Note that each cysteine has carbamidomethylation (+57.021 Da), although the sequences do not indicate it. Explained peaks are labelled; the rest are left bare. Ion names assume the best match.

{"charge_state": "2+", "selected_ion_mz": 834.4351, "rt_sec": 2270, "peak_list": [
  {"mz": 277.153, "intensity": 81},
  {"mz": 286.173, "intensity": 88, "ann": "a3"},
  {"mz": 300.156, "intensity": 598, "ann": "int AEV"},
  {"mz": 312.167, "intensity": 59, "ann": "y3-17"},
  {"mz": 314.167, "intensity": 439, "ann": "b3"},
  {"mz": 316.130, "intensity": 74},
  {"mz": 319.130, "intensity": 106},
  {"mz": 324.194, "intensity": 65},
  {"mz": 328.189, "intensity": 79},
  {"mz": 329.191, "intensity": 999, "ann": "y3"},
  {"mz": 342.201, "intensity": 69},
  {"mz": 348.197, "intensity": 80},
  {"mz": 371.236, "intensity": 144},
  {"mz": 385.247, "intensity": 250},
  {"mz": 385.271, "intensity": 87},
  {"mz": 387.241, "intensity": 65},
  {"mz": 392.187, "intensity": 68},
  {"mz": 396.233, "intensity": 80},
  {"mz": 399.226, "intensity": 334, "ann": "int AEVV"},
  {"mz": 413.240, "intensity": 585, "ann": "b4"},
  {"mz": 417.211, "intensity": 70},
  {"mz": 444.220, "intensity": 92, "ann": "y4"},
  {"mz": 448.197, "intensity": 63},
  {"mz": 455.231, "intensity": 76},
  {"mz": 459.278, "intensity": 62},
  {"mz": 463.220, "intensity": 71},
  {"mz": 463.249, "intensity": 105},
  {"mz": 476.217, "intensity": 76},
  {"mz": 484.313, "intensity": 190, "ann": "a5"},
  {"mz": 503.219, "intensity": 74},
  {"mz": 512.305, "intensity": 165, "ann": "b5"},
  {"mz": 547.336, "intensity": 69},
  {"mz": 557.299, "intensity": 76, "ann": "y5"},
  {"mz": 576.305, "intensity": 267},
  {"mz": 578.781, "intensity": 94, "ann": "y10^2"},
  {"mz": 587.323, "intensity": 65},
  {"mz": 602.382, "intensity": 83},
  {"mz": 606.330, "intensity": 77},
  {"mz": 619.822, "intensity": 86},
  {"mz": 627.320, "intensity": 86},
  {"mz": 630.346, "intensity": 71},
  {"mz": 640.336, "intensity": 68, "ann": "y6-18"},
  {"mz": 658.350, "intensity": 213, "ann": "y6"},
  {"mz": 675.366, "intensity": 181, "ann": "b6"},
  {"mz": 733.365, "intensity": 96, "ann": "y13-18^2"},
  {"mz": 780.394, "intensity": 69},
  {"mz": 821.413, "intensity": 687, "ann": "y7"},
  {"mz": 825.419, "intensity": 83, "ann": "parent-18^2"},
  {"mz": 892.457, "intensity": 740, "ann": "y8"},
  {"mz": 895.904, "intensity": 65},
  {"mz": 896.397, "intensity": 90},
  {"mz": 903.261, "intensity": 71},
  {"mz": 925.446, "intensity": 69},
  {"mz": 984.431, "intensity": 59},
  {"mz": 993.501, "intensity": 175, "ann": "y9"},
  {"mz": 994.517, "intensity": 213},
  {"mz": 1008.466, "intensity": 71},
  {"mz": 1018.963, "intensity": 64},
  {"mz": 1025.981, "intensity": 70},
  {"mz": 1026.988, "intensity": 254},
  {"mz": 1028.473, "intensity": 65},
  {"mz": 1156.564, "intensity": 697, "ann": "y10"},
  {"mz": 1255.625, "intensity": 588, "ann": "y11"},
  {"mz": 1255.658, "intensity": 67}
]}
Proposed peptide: IAEVVYTAYTLDGPR (confidence 99%)
Modified residues: none
Theoretical neutral mass: 1666.8566 Da
Precursor mass error: -0.6 ppm
Bonds covered: 10 of 14
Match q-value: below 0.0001
From protein: Carboxypeptidase S1 (CCNA_03531, A0A0H3CDB9)
Position in protein: 86-100
Species: Caulobacter vibrioides
Measured neutral mass: 1666.856 Da

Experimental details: The biological source of the sample is Caulobacter vibrioides NA1000. The sample: strain: NA1000; material: whole cells. Proteins were cut into peptides with trypsin. The experiment used timsTOF Pro as its mass spectrometer.